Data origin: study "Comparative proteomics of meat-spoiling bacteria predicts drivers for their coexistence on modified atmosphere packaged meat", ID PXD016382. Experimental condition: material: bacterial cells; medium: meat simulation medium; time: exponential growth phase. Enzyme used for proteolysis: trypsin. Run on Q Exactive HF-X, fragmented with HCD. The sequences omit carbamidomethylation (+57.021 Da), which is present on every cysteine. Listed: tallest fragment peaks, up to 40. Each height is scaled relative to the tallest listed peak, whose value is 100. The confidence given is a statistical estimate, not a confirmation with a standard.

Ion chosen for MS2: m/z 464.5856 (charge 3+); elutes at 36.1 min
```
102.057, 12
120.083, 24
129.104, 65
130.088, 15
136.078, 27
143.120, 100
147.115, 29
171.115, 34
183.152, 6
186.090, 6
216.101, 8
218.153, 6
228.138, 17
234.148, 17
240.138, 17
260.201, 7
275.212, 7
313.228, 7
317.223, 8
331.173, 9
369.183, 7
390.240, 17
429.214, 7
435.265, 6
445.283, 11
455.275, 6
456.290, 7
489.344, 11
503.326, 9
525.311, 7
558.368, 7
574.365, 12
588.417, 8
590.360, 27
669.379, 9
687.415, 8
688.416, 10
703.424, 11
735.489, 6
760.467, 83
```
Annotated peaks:
m/z 147.115: y1
m/z 234.148: y2
m/z 390.240: y4
m/z 503.326: y5
m/z 574.365: y6
m/z 186.090: b2
m/z 429.214: b4
m/z 129.104: y1-H2O
m/z 130.088: y1-NH3
m/z 102.057: immonium E
m/z 136.078: immonium Y
Candidate: ANKDPYEALGVSK [99%]
Mods: none; Molecular formula: C61H98N16O21; Explained intensity: 31%; Cleavages seen: 7 of 12; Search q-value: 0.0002; Observed mass: 1390.735 Da